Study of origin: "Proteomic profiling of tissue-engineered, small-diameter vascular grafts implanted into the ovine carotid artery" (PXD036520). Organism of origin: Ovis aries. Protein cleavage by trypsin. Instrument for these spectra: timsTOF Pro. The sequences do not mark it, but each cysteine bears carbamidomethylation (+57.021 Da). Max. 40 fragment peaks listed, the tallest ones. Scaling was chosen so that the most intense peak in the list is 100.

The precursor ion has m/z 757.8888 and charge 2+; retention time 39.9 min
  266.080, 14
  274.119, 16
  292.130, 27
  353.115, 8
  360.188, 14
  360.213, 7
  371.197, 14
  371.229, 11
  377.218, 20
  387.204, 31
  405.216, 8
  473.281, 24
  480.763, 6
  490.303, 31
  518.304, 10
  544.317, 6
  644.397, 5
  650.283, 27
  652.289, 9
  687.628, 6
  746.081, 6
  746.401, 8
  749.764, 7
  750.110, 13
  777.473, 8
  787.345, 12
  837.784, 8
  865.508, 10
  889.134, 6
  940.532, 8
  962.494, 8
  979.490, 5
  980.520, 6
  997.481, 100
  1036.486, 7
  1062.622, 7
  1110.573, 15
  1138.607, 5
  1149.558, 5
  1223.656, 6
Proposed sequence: FGSLLPIHPVTSSC, confident, 99%
Formula: C68H107N17O20S | Monoisotopic mass: 1513.7599 Da | Share of listed intensity explained: 61% | Backbone bonds with an ion: 7 of 13 | Precursor neutral mass: 1513.763 Da
Fragment matches:
- y9, 997.48
- b4-18, 387.20
- a5, 490.30
- y6, 650.28
- b3, 292.13
- b3-18, 274.12
- y10, 1110.57
- y2, 266.08
- y7, 787.35
- int GSLL, 371.23
- b5, 518.30
- b8, 865.51
- b4, 405.22
- y3, 353.12
- y11, 1223.66
- y9-18, 979.49